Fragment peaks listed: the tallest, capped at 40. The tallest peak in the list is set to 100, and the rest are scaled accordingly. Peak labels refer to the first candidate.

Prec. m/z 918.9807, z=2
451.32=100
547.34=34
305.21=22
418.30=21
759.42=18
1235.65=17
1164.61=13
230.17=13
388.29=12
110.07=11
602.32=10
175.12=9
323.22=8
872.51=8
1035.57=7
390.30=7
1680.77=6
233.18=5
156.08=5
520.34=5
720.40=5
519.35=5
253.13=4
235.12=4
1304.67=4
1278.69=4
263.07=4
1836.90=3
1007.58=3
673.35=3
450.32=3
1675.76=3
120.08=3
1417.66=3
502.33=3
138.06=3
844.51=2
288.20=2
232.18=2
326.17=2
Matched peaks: y1 = 451.32, y2 = 602.32, y3 = 673.35, b1 = 418.30, b2 = 547.34, b4 = 759.42, b5 = 872.51, b6 = 1035.57, b7 = 1164.61, b8 = 1235.65, a1 = 390.30, a2 = 519.35, a5 = 844.51, a6 = 1007.58, int(PDL) = 326.17, whole tag = 305.21
Putative peptide: (tmtpro)-LEPDLYEAC(triox)K(tmtpro)
Match probability: 90%
Modifications: a TMTpro tag on the N-terminus, trioxidation on C9 and a TMTpro tag on K10
Chemical formula: C68[13C]14H131N13[15N]4O27S
Monoisotopic mass: 1835.9472 Da
Explained intensity: 69%
Cleavages seen: 8 of 9
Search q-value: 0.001
Protein: Golgi apparatus protein 1 (GLG1, Q92896)
Residues: 818-827
Organism: Homo sapiens
Precursor neutral mass: 1835.947 Da
Order taken from the database: P3-D4

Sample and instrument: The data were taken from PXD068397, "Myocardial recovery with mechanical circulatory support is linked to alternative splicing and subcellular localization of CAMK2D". organism=Homo sapiens. Digestion enzyme: trypsin. The spectra were recorded on Q Exactive HF-X. Note that fragments of known charge are reported as if singly charged.